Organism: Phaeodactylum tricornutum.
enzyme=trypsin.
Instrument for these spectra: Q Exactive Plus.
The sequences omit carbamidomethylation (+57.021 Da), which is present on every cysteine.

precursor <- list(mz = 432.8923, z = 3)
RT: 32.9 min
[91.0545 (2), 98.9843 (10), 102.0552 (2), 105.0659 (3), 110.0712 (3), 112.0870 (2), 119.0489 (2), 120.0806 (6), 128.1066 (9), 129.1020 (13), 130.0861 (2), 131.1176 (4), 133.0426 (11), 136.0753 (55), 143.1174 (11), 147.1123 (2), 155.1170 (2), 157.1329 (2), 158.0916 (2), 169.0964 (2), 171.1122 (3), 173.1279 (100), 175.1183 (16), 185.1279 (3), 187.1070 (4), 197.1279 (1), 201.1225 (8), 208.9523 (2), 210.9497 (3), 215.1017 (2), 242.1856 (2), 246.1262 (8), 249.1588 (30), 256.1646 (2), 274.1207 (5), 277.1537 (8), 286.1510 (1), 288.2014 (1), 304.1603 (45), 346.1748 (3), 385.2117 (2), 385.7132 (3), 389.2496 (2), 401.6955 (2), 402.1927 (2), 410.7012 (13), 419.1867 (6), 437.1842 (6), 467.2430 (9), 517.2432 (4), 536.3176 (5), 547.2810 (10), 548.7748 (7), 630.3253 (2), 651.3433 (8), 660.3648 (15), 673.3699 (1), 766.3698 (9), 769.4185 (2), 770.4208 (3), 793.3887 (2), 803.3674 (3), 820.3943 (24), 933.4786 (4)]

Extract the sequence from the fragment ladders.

A precursor at m/z 432.8923 with charge 3+ means a neutral mass of 1295.655 Da.

For the y series, read from the C-terminus and start from water plus a proton (19.018):
y1 175.1183: +156.1005 = R
y2 304.1603: +129.0420 = E
y3 419.1867: +115.0264 = D
y4 547.2810: +128.0943 = K
y5 660.3648: +113.0838 = L/I
y6 820.3943: +160.0295 = C(+57.02)
y7 933.4786: +113.0843 = L/I
What is left from the last y ion to MH+: 363.18 = a gap that this step does not resolve

Reading, N- to C-terminus: {363.18}LCLKDER (unresolved stretches are given as masses). Read L as L or I.

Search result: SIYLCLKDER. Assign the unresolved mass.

- SIY: calculated 363.179, observed 363.18
Peptide mass: 1295.654 Da (calculated).

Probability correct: 0.99
What each peak is: 175.1183 y1; 304.1603 y2; 419.1867 y3; 547.2810 y4; 660.3648 y5; 820.3943 y6; 410.7012 y6^2+; 933.4786 y7; 467.2430 y7^2+; 548.7748 y8^2+; 201.1225 b2; 158.0916 y1-NH3; 286.1510 y2-H2O; 803.3674 y6-NH3; 401.6955 y6-H2O^2+; 346.1748 b3-H2O; 173.1279 a2; 242.1856 internal LK; 246.1262 internal LC-CO; 249.1588 internal IY-CO; 274.1207 internal LC; 277.1537 internal IY; 437.1842 internal YLC; 517.2432 internal CLKD; 102.0552 Imm-E; 112.0870 Imm-R-NH3; 133.0426 Imm-C(cam); 136.0753 Imm-Y